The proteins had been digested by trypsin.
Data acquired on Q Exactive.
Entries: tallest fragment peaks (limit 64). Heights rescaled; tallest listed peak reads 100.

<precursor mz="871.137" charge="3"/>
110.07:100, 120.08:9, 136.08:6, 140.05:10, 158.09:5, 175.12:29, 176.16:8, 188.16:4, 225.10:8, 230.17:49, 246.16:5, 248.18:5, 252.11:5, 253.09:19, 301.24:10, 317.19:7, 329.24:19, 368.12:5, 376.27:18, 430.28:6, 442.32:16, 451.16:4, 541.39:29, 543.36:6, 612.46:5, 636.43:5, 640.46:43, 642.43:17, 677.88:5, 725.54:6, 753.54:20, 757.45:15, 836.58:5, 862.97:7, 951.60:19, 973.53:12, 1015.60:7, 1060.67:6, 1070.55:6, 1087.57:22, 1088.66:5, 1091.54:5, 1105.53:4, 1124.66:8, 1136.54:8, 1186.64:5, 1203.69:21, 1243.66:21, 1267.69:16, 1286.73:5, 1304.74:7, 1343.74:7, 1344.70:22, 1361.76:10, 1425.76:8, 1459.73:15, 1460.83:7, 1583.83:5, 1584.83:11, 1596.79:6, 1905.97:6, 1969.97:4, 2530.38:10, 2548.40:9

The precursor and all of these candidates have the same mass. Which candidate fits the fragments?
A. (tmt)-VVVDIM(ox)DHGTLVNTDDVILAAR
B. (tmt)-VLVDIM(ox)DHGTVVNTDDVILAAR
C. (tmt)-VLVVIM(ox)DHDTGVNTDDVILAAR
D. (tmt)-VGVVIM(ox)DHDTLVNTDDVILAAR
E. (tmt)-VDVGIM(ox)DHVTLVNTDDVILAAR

Answer: C
Totals of matched b and y ions: 13 for A, 15 for B, 23 for C, 13 for D and 13 for E.

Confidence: firm
Labelled peaks: 175.12 -> y1; 246.16 -> y2; 317.19 -> y3; 430.28 -> y4; 543.36 -> y5; 642.43 -> y6; 757.45 -> y7; 973.53 -> y9; 1087.57 -> y10; 1186.64 -> y11; 1243.66 -> y12; 1344.70 -> y13; 1459.73 -> y14; 1596.79 -> y15; 329.24 -> b1; 442.32 -> b2; 541.39 -> b3; 640.46 -> b4; 753.54 -> b5; 1015.60 -> b7; 1267.69 -> b9; 1425.76 -> b11; 1969.97 -> b16; 158.09 -> y1-NH3; 1070.55 -> y10-NH3; 836.58 -> b6-CH4SO; 951.60 -> b7-CH4SO; 1088.66 -> b8-CH4SO; 1203.69 -> b9-CH4SO; 1304.74 -> b10-CH4SO; 1361.76 -> b11-CH4SO; 1460.83 -> b12-CH4SO; 1905.97 -> b16-CH4SO; 301.24 -> a1; 612.46 -> a4; 725.54 -> a5; 225.10 -> internal DH-CO; 253.09 -> internal DH; 368.12 -> internal DHD; 110.07 -> Imm-H; 230.17 -> whole tag